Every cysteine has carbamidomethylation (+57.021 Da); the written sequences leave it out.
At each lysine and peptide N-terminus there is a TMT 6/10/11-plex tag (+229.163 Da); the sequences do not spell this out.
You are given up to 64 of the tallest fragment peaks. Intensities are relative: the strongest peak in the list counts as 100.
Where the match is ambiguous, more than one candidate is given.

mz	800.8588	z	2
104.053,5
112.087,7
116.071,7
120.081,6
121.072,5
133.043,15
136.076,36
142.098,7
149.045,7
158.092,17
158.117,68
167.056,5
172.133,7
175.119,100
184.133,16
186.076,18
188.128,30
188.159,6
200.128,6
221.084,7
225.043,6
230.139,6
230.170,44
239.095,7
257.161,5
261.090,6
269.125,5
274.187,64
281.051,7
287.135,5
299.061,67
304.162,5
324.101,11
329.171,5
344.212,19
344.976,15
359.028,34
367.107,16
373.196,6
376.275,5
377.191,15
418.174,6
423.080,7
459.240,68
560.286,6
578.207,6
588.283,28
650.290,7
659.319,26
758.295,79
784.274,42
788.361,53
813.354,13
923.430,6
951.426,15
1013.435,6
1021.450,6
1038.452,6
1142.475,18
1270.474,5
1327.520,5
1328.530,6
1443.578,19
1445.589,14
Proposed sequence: NDEAEYSCEVR (confident, 99%)
Calculated mass: 1599.7038 Da
Precursor error: -0.5 ppm
Intensity explained: 48%
Cleavages seen: 9 of 10
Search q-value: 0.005
Source protein: Titin (Ttn, A2ASS6)
Position in protein: 14227-14237
Protein's organism: Mus musculus
Neutral mass: 1599.703 Da
Specificity: one end was not made by the enzyme
Assignments:
imm. R-NH3 112.09
imm. C(cam) 133.04
imm. Y 136.08
y1-NH3+ 158.09
y1+ 175.12
tag ion 230.17
y2-NH3+ 257.16
y2+ 274.19
b1+ 344.21
b2+ 459.24
a3+ 560.29
b3+ 588.28
y5+ 650.29
b4+ 659.32
b5+ 788.36
y6+ 813.35
a6+ 923.43
b6+ 951.43
y8+ 1013.44
b7+ 1038.45
y9+ 1142.48
b9+ 1327.52
b9+ M+1 1328.53

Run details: The origin of the sample is Mus musculus. Recorded for this sample: strain: C57BL/6 background; material: tibialis anterior muscle; health: mixed: healthy and Duchenne muscular dystrophy models; time: 16 weeks of age; multiplexed genotypes: wild type, mdx, mdx52 (3 mice each); fraction: IEF fraction 13. Digestion enzyme: trypsin. Fragmentation by HCD; spectra measured on Q Exactive.